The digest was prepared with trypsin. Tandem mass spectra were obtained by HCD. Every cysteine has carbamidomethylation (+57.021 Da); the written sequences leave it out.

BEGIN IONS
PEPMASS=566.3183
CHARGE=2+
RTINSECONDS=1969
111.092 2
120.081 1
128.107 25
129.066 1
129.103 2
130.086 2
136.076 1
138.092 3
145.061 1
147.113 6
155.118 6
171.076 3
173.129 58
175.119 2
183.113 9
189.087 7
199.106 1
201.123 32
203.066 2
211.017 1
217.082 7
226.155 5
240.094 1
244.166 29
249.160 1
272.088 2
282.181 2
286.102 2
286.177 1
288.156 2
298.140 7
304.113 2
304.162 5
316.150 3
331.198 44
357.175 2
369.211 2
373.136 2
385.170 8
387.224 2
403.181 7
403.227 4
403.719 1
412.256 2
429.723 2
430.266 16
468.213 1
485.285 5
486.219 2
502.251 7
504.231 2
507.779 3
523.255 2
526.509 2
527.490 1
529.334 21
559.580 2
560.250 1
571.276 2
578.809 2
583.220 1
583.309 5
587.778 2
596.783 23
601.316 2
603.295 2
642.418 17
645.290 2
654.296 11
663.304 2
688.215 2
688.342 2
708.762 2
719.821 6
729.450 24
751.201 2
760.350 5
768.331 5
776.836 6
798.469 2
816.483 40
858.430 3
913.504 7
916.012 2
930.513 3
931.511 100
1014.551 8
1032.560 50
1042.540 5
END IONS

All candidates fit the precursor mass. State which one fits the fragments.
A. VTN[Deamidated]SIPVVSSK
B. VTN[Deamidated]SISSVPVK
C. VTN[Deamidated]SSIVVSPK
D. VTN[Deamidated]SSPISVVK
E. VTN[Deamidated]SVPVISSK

C, VTN[Deamidated]SSIVVSPK.

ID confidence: very strong
Labelled peaks:
  129.10 y_1-H2O
  130.09 y_1-NH3
  147.11 y_1
  173.13 a_2
  183.11 b_2-H2O
  189.09 TN[Deamidated]-CO internal
  201.12 b_2
  203.07 N[Deamidated]S internal
  217.08 TN[Deamidated] internal
  226.16 y_2-H2O
  244.17 y_2
  286.10 TN[Deamidated]S-H2O internal
  286.18 VVS internal
  288.16 a_3
  298.14 b_3-H2O
  304.11 TN[Deamidated]S internal
  316.15 b_3
  331.20 y_3
  385.17 b_4-H2O
  387.22 SSIV internal
  403.18 b_4
  412.26 y_4-H2O
  430.27 y_4
  507.78 y_10-H2O²⁺
  529.33 y_5
  603.30 b_6
  642.42 y_6
  729.45 y_7
  798.47 y_8-H2O
  816.48 y_8
  913.50 y_9-H2O
  931.51 y_9
  1014.55 y_10-H2O
  1032.56 y_10